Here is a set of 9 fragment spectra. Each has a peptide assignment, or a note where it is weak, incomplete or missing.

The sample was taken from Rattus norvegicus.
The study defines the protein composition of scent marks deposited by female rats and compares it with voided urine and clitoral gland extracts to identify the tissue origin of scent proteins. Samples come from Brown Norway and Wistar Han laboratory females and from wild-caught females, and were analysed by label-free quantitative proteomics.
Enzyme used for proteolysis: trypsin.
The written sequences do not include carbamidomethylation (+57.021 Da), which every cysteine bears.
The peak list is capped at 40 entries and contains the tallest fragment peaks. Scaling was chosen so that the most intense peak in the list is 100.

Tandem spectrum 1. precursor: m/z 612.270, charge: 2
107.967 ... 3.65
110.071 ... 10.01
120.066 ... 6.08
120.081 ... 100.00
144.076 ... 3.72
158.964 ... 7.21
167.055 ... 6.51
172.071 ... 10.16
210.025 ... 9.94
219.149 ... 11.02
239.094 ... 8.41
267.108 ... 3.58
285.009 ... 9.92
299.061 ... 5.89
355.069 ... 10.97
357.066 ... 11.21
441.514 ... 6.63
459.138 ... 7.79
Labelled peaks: none made
Assignment: no confident match

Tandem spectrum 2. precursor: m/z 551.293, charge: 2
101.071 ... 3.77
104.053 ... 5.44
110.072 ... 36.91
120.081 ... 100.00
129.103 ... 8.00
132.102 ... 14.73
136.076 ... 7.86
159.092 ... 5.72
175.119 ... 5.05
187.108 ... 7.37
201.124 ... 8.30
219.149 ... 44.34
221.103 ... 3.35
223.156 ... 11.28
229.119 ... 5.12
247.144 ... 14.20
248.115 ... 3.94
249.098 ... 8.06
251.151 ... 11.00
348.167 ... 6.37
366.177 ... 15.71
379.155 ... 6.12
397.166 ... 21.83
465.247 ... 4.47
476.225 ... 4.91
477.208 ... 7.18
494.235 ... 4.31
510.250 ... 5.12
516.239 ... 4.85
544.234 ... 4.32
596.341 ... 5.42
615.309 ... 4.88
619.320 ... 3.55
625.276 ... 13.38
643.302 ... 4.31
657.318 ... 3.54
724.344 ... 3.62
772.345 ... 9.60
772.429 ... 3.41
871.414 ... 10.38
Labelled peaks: none made
Assignment: unknown

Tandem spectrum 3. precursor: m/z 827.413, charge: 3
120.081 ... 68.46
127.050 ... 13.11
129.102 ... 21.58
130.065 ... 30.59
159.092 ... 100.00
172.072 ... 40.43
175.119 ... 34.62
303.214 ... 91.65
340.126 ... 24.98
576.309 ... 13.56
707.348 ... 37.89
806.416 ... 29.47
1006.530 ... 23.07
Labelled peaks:
175.12,y(1)
303.21,y(2)
576.31,y(5)
707.35,y(6)
806.42,y(7)
1006.53,y(9)
172.07,b(2)
120.08,imm(F)
159.09,imm(W)
Assignment: GNLDVDKLNGDWFSIVMASDKR
Confidence: very likely
Lower-ranked matches: none

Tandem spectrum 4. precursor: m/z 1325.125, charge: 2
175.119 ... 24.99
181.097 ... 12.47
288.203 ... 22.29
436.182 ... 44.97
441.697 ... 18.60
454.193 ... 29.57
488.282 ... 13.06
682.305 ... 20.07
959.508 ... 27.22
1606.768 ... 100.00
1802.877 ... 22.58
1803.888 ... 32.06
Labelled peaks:
175.12,y(1)
288.20,y(2)
488.28,y(4)
959.51,y(8)
1606.77,y(14)
1802.88,y(16)
454.19,b(5)-H2O
682.31,b(7)-H2O
436.18,int(SSFN)
1803.89,y(16) iso1
Assignment: ESGPTLDM(ox)PVPSSFNDITQEAELR
Confidence: very likely
Lower-ranked matches: none

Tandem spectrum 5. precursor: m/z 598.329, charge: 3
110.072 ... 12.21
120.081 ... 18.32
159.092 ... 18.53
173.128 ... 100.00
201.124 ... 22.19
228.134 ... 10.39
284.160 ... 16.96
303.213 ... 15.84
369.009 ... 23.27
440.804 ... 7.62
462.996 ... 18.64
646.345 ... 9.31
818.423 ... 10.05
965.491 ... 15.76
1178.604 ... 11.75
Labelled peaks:
303.21,y(2)
818.42,y(6)
965.49,y(7)
1178.60,y(9)
646.35,y(10)^2
201.12,b(2)
173.13,a(2)
228.13,int(IN)
110.07,imm(H)
120.08,imm(F)
Assignment: SISTIINVFHQYSRK
Confidence: very likely
Lower-ranked matches: none

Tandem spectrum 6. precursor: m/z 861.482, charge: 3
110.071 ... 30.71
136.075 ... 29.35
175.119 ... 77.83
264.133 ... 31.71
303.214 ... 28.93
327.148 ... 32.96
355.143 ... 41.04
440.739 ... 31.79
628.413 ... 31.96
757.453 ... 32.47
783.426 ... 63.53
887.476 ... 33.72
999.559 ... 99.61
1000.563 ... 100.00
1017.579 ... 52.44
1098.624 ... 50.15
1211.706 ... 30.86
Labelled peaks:
175.12,y(1)
628.41,y(5)
757.45,y(6)
999.56,y(8)
1098.62,y(9)
783.43,y(13)^2
1017.58,b(9)
887.48,b(8)-NH3
1000.56,b(9)-NH3
355.14,int(PPC)
110.07,imm(H)
Assignment: QQLNIHGLLPPCIVNQEIQVLR
Confidence: very likely
Lower-ranked matches: none

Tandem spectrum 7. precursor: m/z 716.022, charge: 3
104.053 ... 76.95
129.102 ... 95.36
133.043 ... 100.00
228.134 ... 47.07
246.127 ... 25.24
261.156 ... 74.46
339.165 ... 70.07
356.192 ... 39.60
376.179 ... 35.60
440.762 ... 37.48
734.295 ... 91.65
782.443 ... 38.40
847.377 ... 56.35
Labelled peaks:
261.16,y(2)
376.18,y(3)
734.30,y(6)
847.38,y(7)
228.13,b(2)
356.19,b(3)
782.44,b(7)
129.10,y(1)-H2O
339.17,b(3)-NH3
104.05,imm(M)
133.04,imm(C(cam))
Assignment: QVQLLAEMCILIDENDNK
Confidence: very likely
Lower-ranked matches: none

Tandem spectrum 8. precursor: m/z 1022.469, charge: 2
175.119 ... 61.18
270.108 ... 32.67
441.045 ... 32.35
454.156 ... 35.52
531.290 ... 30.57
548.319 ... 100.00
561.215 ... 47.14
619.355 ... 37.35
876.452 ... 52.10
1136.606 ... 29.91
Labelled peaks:
175.12,y(1)
548.32,y(4)
619.36,y(5)
876.45,y(8)
1136.61,y(10)
561.22,b(6)
531.29,y(4)-NH3
270.11,b(3)-H2O
Assignment: (ac)-STGSDAEM(ox)AIFGEAAPYLR
Confidence: very likely
Lower-ranked matches: none

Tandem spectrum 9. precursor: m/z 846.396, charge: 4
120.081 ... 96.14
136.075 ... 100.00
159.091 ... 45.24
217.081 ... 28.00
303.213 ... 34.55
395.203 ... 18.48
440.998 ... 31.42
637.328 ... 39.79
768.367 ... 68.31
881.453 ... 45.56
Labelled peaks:
395.20,y(3)
637.33,y(5)
768.37,y(6)
881.45,y(7)
217.08,b(2)
120.08,imm(F)
136.08,imm(Y)
Assignment: TDYDNYVMFHLVNVNNGETFQLMELYGR
Confidence: toss-up
Lower-ranked matches: none